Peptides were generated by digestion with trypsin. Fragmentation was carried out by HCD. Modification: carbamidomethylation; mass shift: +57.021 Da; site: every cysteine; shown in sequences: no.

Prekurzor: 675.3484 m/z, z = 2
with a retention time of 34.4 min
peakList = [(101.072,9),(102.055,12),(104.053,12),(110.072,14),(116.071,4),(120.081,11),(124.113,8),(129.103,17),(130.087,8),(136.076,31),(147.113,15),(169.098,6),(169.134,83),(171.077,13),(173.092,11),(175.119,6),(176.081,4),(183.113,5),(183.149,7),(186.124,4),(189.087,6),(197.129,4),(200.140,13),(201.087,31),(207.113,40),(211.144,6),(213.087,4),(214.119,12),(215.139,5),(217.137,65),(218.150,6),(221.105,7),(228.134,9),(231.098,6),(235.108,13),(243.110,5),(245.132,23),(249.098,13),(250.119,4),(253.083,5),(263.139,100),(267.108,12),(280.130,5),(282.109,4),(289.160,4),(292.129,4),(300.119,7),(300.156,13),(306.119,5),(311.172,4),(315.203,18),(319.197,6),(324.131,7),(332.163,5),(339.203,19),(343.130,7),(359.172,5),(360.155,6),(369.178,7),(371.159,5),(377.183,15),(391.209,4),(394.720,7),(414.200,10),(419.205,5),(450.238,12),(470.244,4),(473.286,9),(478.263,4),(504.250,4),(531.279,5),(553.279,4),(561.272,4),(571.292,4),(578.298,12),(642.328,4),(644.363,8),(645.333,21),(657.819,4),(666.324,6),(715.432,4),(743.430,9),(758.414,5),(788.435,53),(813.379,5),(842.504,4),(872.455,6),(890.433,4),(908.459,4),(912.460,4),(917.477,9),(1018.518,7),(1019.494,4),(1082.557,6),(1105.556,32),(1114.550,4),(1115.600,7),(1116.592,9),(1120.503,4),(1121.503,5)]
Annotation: {"a2": 217.14, "y7": 788.44, "y10": 1105.56, "b2": 245.13, "internal PIQ": 339.20, "y1-H2O": 129.10, "y1": 147.11, "y2-H2O": 200.14, "y4": 450.24, "y5": 578.30, "imm. E": 102.06, "imm. M": 104.05, "y8": 917.48, "imm. Q": 101.07, "y1-NH3": 130.09, "y7(2+)": 394.72, "y9": 1018.52, "y3": 319.20, "y2": 218.15, "b3": 332.16, "internal PIQM": 470.24, "y5-NH3": 561.27, "y10(2+)": 553.28, "internal PIQMT": 571.29, "internal PIQMTA": 642.33}
Match: LMSTEPIQMTAK - 0.99
Modified residues: none | Elemental formula: C57H100N14O19S2 | Calculated mass: 1348.6731 Da | Cleavages seen: 9 of 11 | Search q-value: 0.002